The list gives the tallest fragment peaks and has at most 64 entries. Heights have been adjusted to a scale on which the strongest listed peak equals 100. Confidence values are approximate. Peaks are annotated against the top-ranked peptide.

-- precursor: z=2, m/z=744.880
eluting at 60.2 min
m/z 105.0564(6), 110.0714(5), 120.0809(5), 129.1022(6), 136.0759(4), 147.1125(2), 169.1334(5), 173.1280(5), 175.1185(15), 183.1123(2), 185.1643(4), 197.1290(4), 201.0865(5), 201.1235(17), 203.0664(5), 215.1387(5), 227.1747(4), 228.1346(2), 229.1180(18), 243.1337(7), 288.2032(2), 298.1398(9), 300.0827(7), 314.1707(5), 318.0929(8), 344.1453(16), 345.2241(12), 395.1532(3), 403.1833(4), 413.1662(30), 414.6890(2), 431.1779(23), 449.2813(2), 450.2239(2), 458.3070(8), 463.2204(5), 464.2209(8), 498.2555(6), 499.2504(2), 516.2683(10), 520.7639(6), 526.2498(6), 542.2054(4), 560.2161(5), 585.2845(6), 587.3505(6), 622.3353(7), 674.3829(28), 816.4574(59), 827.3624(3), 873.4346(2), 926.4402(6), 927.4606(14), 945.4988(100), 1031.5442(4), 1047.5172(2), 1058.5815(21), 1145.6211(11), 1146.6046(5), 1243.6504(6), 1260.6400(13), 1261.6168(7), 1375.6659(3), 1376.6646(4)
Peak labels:
y1 175.1185
internal EA 201.0865
a2 201.1235
internal DS 203.0664
internal IE-CO 215.1387
b2 229.1180
internal IE 243.1337
y2 288.2032
internal DDS-H2O 300.0827
internal IEA 314.1707
internal DDS 318.0929
b3 344.1453
y3 345.2241
a4 403.1833
b4-H2O 413.1662
b4 431.1779
y4 458.3070
b5-H2O 526.2498
y5 587.3505
y6 674.3829
y8 816.4574
y9 945.4988
y10 1058.5815
y11 1145.6211
y12 1260.6400
y13 1375.6659
y13 isotope 1376.6646
Candidates, best first:
- LDDSIEAASEIGIR: secure
Theoretical neutral mass: 1487.7468 Da; Protein match: Amidohydrolase (Pden_3916, A1B8Y8); Precursor neutral mass: 1487.745 Da; Residues whose order the peaks leave open: none

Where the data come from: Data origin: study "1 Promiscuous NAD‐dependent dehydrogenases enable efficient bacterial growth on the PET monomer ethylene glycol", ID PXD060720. The sample originates from Paracoccus denitrificans SD1. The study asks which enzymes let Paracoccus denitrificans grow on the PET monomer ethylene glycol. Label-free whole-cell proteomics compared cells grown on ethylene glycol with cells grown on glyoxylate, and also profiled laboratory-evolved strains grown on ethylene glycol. The sample: material: cells. Proteolysis was carried out with trypsin. Spectra from Orbitrap Exploris 480, fragmentation method HCD.